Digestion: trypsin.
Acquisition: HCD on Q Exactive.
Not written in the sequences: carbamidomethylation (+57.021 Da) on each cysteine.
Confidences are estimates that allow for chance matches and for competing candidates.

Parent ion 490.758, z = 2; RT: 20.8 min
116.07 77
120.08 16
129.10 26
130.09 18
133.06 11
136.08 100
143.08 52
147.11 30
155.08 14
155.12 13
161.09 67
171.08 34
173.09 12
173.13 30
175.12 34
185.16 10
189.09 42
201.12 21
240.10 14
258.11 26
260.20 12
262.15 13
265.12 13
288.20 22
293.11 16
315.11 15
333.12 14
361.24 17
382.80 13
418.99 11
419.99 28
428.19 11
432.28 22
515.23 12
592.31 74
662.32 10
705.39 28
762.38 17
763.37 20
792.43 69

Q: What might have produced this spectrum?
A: STSICATLK
Confidence: high, 99%

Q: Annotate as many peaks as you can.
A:
| m/z | ion |
|---|---|
| 147.11 | y(1) |
| 260.20 | y(2) |
| 361.24 | y(3) |
| 432.28 | y(4) |
| 592.31 | y(5) |
| 705.39 | y(6) |
| 792.43 | y(7) |
| 189.09 | b(2) |
| 129.10 | y(1)-H2O |
| 130.09 | y(1)-NH3 |
| 171.08 | b(2)-H2O |
| 258.11 | b(3)-H2O |
| 161.09 | a(2) |
| 155.08 | internal-AT-H2O |
| 173.09 | internal-AT |
| 173.13 | internal-SI-CO |
| 201.12 | internal-SI |
| 315.11 | internal-CAT-H2O |
| 333.12 | internal-CAT |

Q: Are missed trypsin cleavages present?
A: None.

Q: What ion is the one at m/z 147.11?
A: mz=147.11; ion=y(1); description=the last residue (K), charge 1+

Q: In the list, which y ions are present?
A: y1, y2, y3, y4, y5, y6 and y7.

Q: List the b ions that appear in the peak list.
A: b2.